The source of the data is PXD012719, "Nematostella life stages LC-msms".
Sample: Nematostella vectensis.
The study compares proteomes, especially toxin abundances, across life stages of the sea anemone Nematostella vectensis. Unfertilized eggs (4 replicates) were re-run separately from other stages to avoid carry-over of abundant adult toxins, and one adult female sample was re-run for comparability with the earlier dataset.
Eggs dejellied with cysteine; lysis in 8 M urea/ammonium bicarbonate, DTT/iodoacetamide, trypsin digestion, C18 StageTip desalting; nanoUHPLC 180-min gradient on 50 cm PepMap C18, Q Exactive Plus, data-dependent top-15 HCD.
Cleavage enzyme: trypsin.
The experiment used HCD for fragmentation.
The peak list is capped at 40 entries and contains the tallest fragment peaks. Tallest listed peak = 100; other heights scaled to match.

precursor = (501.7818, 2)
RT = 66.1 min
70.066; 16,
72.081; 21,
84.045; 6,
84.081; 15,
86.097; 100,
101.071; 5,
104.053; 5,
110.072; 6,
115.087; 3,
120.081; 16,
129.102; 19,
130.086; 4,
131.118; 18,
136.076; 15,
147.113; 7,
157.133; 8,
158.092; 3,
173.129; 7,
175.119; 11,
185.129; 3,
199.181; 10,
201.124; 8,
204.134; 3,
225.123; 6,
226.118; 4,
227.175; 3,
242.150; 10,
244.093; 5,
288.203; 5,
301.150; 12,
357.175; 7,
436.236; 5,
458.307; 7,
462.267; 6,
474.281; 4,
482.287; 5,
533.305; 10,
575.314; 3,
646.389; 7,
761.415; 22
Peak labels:
- 84.045: Imm-Q-NH3
- 86.097: Imm-L/I
- 101.071: Imm-Q
- 157.133: internal LA-CO
- 158.092: y1-NH3
- 173.129: internal SL-CO
- 175.119: y1
- 185.129: internal LA
- 201.124: internal SL
- 225.123: b2-NH3
- 242.150: b2
- 244.093: internal QD
- 357.175: b3
- 436.236: y8-H2O²⁺
- 462.267: y4
- 533.305: y5
- 646.389: y6
- 761.415: y7
Possible peptides:
1. LQDLASLSR: almost certain, 99%
Molecular formula: C42H75N13O15
Intensity explained: 53%
Bonds covered: 5 of 8
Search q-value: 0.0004
Protein: Signal recognition particle subunit SRP68 (NEMVEDRAFT_v1g131967, A7SU98)
Protein positions: 462-470
Species: Nematostella vectensis